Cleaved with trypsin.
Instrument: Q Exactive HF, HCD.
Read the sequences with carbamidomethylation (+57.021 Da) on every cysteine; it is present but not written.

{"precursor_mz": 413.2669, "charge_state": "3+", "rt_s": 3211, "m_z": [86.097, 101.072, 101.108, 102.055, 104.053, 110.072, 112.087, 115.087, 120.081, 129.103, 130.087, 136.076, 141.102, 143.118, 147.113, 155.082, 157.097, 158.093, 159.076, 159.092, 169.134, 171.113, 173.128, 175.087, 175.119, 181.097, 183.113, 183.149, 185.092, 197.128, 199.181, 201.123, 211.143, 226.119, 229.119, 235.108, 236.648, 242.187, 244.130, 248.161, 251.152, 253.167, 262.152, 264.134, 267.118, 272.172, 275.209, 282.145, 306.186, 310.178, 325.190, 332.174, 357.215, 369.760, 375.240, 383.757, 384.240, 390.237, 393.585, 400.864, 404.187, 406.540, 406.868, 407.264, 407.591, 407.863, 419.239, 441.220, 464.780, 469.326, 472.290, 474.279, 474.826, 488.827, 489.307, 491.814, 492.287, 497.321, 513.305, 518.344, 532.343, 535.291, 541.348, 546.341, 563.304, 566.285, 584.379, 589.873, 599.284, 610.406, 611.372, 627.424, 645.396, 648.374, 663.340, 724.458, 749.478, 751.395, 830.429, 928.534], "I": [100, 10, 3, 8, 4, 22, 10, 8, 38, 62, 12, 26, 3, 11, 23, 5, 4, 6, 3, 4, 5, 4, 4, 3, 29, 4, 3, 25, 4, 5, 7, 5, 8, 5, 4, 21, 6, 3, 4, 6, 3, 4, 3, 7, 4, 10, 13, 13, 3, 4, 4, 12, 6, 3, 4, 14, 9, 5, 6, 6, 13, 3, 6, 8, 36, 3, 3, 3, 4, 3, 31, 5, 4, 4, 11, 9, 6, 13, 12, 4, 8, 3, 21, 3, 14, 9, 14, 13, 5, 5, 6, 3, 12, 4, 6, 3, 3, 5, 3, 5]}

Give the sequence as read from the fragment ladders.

Precursor at m/z 413.2669 and 3+, hence neutral mass 1236.779 Da.

From a start of water plus a proton (19.018), the y ions read from the C-terminal end:
y1 175.119: +156.101 = R
y2 262.152: +87.033 = S
y3 375.240: +113.088 = L/I
y4 472.290: +97.050 = P
Taking the last y ion from MH+ leaves 765.50 = a stretch of undetermined residues

b ladder, starting at 1.007 for a proton, read from the N-terminus:
b 384.240: +383.233 = a stretch of undetermined residues
b 497.321: +113.081 = L/I
b 610.406: +113.085 = L/I

The complement of y 472.290 lies 156.10 from b 610.406: R

From these steps alone: {383.233}LLRPLSR. L is written for L/I.

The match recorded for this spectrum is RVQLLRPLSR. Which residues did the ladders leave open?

RVQ weighs 383.228, for the gap of 383.233.
The peptide's calculated mass is 1236.778 Da.

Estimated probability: 0.99
Fragment annotation:
- 86.097: imm. L/I
- 101.072: imm. Q
- 112.087: imm. R-NH3
- 120.081: b2-NH3++
- 158.093: y1-NH3
- 175.119: y1
- 236.648: y4++
- 262.152: y2
- 306.186: y5-NH3++
- 375.240: y3
- 383.757: b6++
- 384.240: b3
- 407.264: precursor-H2O+++
- 407.591: precursor-NH3+++
- 469.326: a4
- 472.290: y4
- 488.827: b8++
- 491.814: y8++
- 497.321: b4
- 532.343: b9++
- 541.348: y9++
- 610.406: b5
- 749.478: b6-NH3